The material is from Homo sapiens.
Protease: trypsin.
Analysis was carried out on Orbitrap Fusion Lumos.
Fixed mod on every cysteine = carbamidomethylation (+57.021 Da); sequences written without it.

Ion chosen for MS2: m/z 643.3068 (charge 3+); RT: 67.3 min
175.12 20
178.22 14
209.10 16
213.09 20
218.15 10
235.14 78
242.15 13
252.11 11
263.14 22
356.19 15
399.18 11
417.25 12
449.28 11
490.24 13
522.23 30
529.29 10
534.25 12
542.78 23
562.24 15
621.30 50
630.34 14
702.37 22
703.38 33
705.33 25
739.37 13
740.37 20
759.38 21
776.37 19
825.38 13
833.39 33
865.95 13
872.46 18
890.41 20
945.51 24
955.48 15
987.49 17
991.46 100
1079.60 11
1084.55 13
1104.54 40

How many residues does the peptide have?
The peptide has 15 residues.

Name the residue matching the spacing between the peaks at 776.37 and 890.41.
The spacing of 114.04 matches asparagine (N), whose residue mass is 114.04.

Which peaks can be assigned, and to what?
175.12: y1 +R
490.24: y3 +WE
705.33: y5 +SQ
776.37: y6 +A
890.41: y7 +N
991.46: y8 +T
1104.54: y9 +I
621.30: y10++ +H
833.39: y13++ +YFN
263.14: b2 +VY
235.14: a2
252.11: int(NH)
399.18: int(FNH)
562.24: int(YFNH)

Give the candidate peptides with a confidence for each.
#1 VYYFNHITNASQWER (0.99)